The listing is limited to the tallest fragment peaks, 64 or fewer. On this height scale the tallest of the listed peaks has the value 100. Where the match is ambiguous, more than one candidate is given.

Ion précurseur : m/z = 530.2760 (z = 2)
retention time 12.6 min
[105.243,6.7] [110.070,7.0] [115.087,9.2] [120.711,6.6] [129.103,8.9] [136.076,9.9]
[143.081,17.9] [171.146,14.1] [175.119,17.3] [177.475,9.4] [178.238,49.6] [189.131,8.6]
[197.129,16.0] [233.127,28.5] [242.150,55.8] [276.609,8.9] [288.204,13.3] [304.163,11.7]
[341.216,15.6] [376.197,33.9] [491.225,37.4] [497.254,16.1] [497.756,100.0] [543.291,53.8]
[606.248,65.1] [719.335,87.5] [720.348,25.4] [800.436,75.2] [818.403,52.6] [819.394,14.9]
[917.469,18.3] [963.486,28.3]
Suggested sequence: AAVVIDN(+0.98)GSGR [high, 98%]
PTMs: deamidation on N7
Elemental formula: C43H74N14O17
Theoretical neutral mass: 1058.5356 Da
Bond coverage: 7 of 10
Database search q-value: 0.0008
Annotated peaks: 115.087 = a2, 143.081 = b2, 175.119 = y1, 242.150 = b3, 341.216 = b4, 376.197 = y4, 491.225 = y5, 606.248 = y6, 719.335 = y7, 818.403 = y8, 917.469 = y9

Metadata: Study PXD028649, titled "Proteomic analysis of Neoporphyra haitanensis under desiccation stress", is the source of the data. Sample: Pyropia haitanensis. Recorded for this sample: material: thalli; treatment: hydrated (control). Protease: trypsin. Data were collected with HCD fragmentation on Orbitrap Fusion Lumos.